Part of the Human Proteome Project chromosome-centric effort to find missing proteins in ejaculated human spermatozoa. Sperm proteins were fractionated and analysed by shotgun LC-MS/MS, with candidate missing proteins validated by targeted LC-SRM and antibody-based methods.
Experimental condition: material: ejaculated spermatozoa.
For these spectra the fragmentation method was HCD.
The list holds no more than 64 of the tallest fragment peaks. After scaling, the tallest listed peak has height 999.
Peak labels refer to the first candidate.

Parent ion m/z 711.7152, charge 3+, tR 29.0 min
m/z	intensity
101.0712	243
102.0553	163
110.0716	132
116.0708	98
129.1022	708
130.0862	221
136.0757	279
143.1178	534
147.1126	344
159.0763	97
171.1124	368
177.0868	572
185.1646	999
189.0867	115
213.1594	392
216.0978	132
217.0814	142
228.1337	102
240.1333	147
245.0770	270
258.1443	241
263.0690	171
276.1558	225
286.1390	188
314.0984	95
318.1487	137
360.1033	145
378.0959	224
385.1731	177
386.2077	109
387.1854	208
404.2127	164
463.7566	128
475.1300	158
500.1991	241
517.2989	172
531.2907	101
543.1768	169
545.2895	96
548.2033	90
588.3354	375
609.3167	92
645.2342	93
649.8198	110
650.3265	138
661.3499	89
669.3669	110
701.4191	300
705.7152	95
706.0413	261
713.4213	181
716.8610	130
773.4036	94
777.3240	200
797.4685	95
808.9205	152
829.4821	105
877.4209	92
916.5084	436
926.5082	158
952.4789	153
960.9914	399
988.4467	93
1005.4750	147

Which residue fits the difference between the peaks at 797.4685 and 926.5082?
Peak-to-peak difference 129.0397; matches glutamate (E), residue mass 129.0426.

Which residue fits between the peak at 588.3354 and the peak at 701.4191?
The residue mass of leucine or isoleucine (L/I) is 113.0841, which matches the gap of 113.0837.

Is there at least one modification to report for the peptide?
None to report.

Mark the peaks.
101.0712: immonium Q
102.0553: immonium E
129.1022: y1-18
130.0862: y1-17
136.0757: immonium Y
143.1178: internal VA-28
147.1126: y1
171.1124: internal VA
185.1646: a2
213.1594: b2
216.0978: internal QS
258.1443: y2-18
276.1558: y2
386.2077: y3-18
387.1854: y3-17
404.2127: y3
463.7566: b8^2
517.2989: y4
545.2895: b9^2
588.3354: y5
609.3167: b10^2
669.3669: b6
701.4191: y6
705.7152: precursor-18^3
706.0413: precursor-17^3
716.8610: b12^2
773.4036: b13^2
797.4685: b7
808.9205: b14^2
829.4821: y7
916.5084: y8
926.5082: b8
952.4789: y16-17^2
960.9914: y16^2

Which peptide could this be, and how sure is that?
LVANRDKEYQSQIALQEK
Certainty: 99%